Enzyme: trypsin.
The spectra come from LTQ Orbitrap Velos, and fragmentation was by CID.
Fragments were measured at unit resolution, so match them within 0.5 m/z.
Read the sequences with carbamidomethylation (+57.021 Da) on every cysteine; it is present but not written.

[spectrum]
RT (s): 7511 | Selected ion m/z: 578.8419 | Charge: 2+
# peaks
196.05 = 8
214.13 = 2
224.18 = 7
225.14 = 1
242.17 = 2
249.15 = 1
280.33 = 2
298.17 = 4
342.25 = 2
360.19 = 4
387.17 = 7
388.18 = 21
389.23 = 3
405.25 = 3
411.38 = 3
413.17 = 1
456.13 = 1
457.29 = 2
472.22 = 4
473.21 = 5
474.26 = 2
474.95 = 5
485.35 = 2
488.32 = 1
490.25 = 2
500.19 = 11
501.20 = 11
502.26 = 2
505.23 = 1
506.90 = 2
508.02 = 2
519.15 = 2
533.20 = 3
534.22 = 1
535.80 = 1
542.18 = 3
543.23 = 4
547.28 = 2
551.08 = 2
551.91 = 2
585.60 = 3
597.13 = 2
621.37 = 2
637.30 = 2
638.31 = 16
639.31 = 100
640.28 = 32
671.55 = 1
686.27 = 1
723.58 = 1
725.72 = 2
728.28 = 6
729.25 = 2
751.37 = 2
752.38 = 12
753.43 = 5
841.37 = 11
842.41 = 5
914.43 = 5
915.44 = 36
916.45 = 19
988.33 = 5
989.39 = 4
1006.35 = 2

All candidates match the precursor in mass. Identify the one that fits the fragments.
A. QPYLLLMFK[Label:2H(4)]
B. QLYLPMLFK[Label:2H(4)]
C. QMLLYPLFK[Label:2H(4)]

Result: B, QLYLPMLFK[Label:2H(4)]. b and y ions matched to peaks: 6 for A, 9 for B and 5 for C.

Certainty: confident
Peak annotations: [(224.18, "b2-18"), (242.17, "b2"), (298.17, "y2"), (387.17, "b3-18"), (388.18, "b3-17"), (389.23, "b3-17 13C"), (405.25, "b3"), (411.38, "y3"), (490.25, "a4"), (500.19, "b4-18"), (501.20, "b4-17"), (502.26, "b4-17 13C"), (542.18, "y4"), (621.37, "y5-18"), (639.31, "y5"), (640.28, "y5 13C"), (728.28, "b6-18"), (752.38, "y6"), (753.43, "y6 13C"), (841.37, "b7-18"), (915.44, "y7"), (916.45, "y7 13C"), (988.33, "b8-18"), (1006.35, "b8")]